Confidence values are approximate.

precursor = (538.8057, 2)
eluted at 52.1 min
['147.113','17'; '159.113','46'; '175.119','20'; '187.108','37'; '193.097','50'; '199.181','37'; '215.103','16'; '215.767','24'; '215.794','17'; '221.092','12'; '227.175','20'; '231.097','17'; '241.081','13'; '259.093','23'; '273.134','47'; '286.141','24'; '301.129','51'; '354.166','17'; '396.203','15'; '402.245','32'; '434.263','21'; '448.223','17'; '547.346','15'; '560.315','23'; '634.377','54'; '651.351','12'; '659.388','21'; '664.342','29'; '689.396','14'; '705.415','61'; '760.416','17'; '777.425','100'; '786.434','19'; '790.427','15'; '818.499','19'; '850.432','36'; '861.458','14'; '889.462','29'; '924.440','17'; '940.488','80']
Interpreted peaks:
- 147.113: y1
- 850.432: y7
- 227.175: b2
- 786.434: y7-CH4SO
- 199.181: a2
Peptide candidates:
#1 LLTDVQLM(ox)K, probability 90%
Mods: oxidation on M8 | Formula: C47H85N11O15S | Calculated monoisotopic mass: 1075.5947 Da | Matched intensity: 11% | Cleavages seen: 2 of 8 | Precursor neutral mass: 1075.597 Da | Order not fixed by the main ion series: T3-M8
Likely also present: HYLFDVQR [z=2] - y1 175.119, b2 301.129, y3 402.245, y5 664.342, y6 777.425, y7 940.488

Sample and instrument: In terms of species, the sample is from Bos taurus. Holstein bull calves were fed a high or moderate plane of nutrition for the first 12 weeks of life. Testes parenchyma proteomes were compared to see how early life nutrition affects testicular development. Testis tissue homogenized, digested with PreOmics iST kit; label-free DDA on Q Exactive HF-X with M-Class UPLC, C18 column, 85 min gradient. The sample: material: testes parenchyma. Protein cleavage by trypsin. Method used for fragmentation: HCD.